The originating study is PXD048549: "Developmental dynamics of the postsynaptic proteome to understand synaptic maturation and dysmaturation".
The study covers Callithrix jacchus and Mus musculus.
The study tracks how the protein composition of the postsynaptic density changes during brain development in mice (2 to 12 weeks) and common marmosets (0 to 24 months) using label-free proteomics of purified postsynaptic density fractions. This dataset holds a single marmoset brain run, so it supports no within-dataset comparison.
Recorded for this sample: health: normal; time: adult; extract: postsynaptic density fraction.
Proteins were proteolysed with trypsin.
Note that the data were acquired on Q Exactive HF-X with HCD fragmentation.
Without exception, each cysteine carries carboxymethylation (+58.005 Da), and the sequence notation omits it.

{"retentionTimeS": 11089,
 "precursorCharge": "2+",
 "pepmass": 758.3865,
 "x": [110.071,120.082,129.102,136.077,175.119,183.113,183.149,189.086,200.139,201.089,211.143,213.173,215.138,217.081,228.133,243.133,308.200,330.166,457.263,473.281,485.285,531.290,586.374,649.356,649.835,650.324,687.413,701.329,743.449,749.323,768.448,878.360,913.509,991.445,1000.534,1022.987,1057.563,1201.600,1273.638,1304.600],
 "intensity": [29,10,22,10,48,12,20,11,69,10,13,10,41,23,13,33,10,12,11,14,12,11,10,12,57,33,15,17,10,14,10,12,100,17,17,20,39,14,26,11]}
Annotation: 175.12 is y_1+ +R, 473.28 is y_4+ +ANL, 687.41 is y_6+ +TL, 913.51 is y_8+ +PE, 457.26 is y_8++, 1000.53 is y_9+ +S, 1057.56 is y_10+ +G, 1273.64 is y_12+ +SE, 243.13 is b_2+ +LE, 330.17 is b_3+ +S, 215.14 is a_2+, 189.09 is internal-ES-CO, 200.14 is internal-NL-CO, 217.08 is internal-ES, 228.13 is internal-NL
Call: LESEGSPETLANLR
Estimated probability: 0.99
Modifications: none | Error: +0.5 ppm | Backbone bonds with an ion: 8 of 13 | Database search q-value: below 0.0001 | Observed mass: 1514.758 Da | Order not fixed by the main ion series: L1-E2, P7-E8, T9-L10, A11-L13